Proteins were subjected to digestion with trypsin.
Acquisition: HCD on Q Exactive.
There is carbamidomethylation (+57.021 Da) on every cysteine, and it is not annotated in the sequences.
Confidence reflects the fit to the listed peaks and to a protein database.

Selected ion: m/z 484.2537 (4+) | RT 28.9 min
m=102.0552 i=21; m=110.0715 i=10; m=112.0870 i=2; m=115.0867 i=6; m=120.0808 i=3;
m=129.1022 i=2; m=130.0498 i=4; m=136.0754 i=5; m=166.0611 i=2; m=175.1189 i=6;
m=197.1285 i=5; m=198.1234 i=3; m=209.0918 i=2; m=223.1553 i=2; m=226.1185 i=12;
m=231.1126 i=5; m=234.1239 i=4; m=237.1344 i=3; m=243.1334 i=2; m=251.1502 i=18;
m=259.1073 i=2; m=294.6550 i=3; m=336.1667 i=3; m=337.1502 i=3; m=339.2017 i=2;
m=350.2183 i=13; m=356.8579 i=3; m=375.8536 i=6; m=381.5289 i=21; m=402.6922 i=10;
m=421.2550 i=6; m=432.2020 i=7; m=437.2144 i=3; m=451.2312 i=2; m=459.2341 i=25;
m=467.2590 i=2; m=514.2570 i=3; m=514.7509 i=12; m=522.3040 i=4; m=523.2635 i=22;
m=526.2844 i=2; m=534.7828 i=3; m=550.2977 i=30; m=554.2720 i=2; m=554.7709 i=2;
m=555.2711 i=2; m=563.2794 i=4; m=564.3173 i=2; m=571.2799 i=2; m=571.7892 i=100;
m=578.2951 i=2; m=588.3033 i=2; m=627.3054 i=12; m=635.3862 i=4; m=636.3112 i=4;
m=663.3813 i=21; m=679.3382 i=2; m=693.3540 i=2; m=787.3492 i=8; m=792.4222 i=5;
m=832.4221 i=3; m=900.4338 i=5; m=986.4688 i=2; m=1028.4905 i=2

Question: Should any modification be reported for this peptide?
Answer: No, there is none to report.

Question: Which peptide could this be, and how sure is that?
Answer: LHVAELEPQISERPCR
Match probability: 99%
Runners-up: none

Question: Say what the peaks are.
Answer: 175.1189 (y1); 432.2020 (y3); 588.3033 (y4); 294.6550 (y4²⁺); 402.6922 (y6²⁺); 459.2341 (y7²⁺); 523.2635 (y8²⁺); 571.7892 (y9²⁺); 381.5289 (y9³⁺); 636.3112 (y10²⁺); 251.1502 (b2); 350.2183 (b3); 421.2550 (b4); 550.2977 (b5); 663.3813 (b6); 792.4222 (b7); 571.2799 (y4-NH3); 787.3492 (y6-NH3); 900.4338 (y7-NH3); 1028.4905 (y8-NH3); 514.2570 (y8-H2O²⁺); 514.7509 (y8-NH3²⁺); 563.2794 (y9-NH3²⁺); 627.3054 (y10-H2O²⁺); 223.1553 (a2); 522.3040 (a5); 635.3862 (a6); 198.1234 (int PQ-CO); 226.1185 (int PQ); 237.1344 (int HV); 243.1334 (int EL); 339.2017 (int PQI); 437.2144 (int HVAE); 102.0552 (immonium E); 110.0715 (immonium H); 112.0870 (immonium R-NH3)

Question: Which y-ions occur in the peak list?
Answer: y1, y3, y4, y6, y7, y8, y9 and y10.

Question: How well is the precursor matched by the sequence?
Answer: A theoretical m/z of 484.2533 puts the error at +0.9 ppm.

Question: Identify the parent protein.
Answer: Obscurin (OBSCN, Q5VST9), residues 1709 to 1724.